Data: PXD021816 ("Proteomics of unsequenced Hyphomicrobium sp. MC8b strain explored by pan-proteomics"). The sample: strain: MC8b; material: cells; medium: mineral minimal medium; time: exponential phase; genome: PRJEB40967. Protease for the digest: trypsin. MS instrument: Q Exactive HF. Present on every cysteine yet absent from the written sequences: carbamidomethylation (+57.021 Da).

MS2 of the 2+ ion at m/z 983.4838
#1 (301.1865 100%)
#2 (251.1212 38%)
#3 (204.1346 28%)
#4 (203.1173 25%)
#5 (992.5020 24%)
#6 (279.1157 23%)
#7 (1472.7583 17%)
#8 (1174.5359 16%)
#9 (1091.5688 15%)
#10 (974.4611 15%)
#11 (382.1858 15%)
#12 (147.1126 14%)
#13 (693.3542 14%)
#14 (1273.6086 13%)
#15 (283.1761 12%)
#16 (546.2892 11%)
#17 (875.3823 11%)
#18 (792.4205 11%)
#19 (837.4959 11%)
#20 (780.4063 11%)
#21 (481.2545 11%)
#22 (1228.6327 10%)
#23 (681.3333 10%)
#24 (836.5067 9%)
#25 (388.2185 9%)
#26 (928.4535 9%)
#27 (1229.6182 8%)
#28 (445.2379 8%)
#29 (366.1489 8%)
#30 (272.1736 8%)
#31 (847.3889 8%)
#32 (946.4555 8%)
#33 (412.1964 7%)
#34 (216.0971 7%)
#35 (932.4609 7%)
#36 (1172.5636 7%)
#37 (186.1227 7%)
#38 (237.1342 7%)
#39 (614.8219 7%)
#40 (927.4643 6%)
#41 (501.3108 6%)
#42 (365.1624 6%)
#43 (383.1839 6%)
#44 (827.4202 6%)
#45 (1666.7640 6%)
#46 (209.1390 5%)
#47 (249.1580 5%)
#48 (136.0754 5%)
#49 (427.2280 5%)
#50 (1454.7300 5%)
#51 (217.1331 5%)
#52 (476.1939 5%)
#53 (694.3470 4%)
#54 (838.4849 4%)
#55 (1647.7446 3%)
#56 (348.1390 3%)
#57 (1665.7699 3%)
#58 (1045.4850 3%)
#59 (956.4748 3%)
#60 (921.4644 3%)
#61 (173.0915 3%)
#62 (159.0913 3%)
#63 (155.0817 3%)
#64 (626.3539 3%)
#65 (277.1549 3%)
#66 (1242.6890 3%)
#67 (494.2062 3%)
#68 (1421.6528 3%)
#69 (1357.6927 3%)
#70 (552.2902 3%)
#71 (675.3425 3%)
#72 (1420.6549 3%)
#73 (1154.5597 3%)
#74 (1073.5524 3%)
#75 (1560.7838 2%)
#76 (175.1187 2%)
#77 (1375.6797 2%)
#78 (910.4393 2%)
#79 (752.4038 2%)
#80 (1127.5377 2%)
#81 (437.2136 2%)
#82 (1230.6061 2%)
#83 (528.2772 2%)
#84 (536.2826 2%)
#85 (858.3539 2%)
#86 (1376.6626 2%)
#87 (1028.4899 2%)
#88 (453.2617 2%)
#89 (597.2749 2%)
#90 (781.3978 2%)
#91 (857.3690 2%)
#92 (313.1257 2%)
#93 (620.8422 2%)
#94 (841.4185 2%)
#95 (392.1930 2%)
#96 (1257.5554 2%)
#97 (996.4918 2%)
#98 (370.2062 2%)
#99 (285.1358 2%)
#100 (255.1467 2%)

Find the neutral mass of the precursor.
Computed: 1964.953 Da. Method: (m/z − 1.00728) × 2.

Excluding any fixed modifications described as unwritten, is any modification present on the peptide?
No, none.

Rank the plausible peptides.
FMSQPFHVAEVFTGSPGK [secure]

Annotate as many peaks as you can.
147.1126 [y_1], 155.0817 [internal PG], 186.1227 [y_2-H2O], 204.1346 [y_2], 209.1390 [internal HV-CO], 216.0971 [internal SQ], 237.1342 [internal HV], 251.1212 [a_2], 279.1157 [b_2], 283.1761 [y_3-H2O], 285.1358 [internal FH], 301.1865 [y_3], 348.1390 [b_3-H2O], 366.1489 [b_3], 370.2062 [y_4-H2O], 382.1858 [internal PFH], 388.2185 [y_4], 427.2280 [y_5-H2O], 437.2136 [internal HVAE], 445.2379 [y_5], 476.1939 [b_4-H2O], 481.2545 [internal PFHV], 494.2062 [b_4], 528.2772 [y_6-H2O], 546.2892 [y_6], 552.2902 [internal PFHVA], 614.8219 [y_12++], 675.3425 [y_7-H2O], 681.3333 [internal PFHVAE], 693.3542 [y_7], 792.4205 [y_8], 847.3889 [a_7], 857.3690 [b_7-H2O], 858.3539 [b_7-NH3], 875.3823 [b_7], 910.4393 [b_17++], 921.4644 [y_9], 946.4555 [a_8], 974.4611 [b_8], 992.5020 [y_10], 1045.4850 [b_9], 1073.5524 [y_11-H2O], 1091.5688 [y_11], 1174.5359 [b_10], 1228.6327 [y_12], 1273.6086 [b_11], 1357.6927 [y_13-H2O], 1375.6797 [y_13], 1420.6549 [b_12], 1421.6528 [b_12 iso1], 1454.7300 [y_14-H2O], 1472.7583 [y_14], 1647.7446 [b_15-H2O], 1665.7699 [b_15], 1666.7640 [b_15 iso1]

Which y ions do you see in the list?
y1, y2, y3, y4, y5, y6, y7, y8, y9, y10, y11, y12, y13 and y14.

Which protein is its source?
ATP synthase subunit beta (atpD, A0A1I7NTC5, Hyphomicrobium facile), residues 413 to 430; number of other genes with the same peptide: 1.

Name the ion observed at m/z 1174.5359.
At m/z 1174.5359: b_10, corresponding to the first 10 residues (FMSQPFHVAE), charge 1+.